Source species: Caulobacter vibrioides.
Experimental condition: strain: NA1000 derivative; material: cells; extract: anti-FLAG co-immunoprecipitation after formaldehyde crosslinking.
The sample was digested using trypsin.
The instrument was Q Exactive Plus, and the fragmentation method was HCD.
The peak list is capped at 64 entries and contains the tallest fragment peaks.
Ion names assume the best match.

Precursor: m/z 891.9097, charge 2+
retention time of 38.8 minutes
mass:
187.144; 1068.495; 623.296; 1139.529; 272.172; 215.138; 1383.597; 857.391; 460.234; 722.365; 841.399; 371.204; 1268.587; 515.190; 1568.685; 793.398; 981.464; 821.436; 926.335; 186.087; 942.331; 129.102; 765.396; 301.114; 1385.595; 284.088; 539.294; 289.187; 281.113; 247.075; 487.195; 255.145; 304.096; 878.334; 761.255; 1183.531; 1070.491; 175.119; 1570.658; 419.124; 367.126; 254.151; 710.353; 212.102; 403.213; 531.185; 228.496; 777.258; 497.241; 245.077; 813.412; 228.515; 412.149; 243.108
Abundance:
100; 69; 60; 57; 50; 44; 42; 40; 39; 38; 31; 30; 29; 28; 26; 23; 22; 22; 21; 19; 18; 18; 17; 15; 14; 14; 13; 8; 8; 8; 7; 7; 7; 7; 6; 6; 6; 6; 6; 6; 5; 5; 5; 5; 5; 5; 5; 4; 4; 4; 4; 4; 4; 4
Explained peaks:
| m/z | ion |
|---|---|
| 175.119 | y1 +R |
| 272.172 | y2 +P |
| 403.213 | y3 +M |
| 460.234 | y4 +G |
| 623.296 | y5 +Y |
| 722.365 | y6 +V |
| 821.436 | y7 +V |
| 981.464 | y8 +C(cam) |
| 1068.495 | y9 +S |
| 1139.529 | y10 +A |
| 1268.587 | y11 +E |
| 1383.597 | y12 +D |
| 1568.685 | y14 +GQ |
| 215.138 | b2 +TL |
| 255.145 | y2-NH3 |
| 254.151 | b3-H2O |
| 497.241 | b5-H2O |
| 187.144 | a2 |
| 186.087 | internal GQ |
| 245.077 | internal DE |
| 301.114 | internal GQD |
Hits: {"TLGQDEASC(cam)VVYGMPR": "99%"}
Modified residues: carbamidomethylation on C9
Elemental formula: C74H119N21O26S2
Theoretical neutral mass: 1781.8077 Da
Matched intensity: 63%
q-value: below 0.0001
Observed mass: 1781.805 Da
Stretches of unproven order: T1-L2, G3-Q4
Probable co-eluting peptide: KGGGAPAGGGM(ox)PGGMGDMDF (2+, m/z 891.86): y2 281.113, b5 371.204, b7 539.294, b10 710.353, b11 857.391, y9 926.335